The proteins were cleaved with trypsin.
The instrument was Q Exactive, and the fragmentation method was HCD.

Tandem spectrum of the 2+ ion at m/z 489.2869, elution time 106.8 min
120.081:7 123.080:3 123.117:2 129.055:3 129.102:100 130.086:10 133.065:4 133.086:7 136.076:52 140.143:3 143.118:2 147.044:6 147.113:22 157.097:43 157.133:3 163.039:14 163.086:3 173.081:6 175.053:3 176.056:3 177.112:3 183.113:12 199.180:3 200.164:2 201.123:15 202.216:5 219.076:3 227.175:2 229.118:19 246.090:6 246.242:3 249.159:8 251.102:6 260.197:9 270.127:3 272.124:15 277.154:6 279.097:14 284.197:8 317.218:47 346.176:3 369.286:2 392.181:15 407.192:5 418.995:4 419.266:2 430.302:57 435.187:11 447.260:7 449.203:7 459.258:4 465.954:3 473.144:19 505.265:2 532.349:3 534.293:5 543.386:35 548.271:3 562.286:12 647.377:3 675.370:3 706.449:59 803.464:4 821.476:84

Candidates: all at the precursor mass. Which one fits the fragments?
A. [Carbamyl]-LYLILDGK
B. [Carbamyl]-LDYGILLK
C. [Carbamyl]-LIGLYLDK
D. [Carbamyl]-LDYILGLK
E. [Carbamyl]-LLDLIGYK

Answer: D
Tally of matched b and y ions: 3 for A, 8 for B, 3 for C, 11 for D and 3 for E.

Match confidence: 85%
Assignments: [(147.113, "y1"), (260.197, "y2"), (317.218, "y3"), (430.302, "y4"), (543.386, "y5"), (706.449, "y6"), (821.476, "y7"), (157.097, "b1"), (272.124, "b2"), (435.187, "b3"), (548.271, "b4"), (130.086, "y1-NH3"), (803.464, "y7-H2O"), (129.102, "a1"), (407.192, "a3"), (199.180, "int(IL-CO)"), (227.175, "int(IL)"), (249.159, "int(YI-CO)"), (251.102, "int(DY-CO)"), (277.154, "int(YI)"), (279.097, "int(DY)"), (284.197, "int(ILG)"), (392.181, "int(DYI)"), (447.260, "int(YILG)"), (505.265, "int(DYIL)"), (136.076, "imm(Y)")]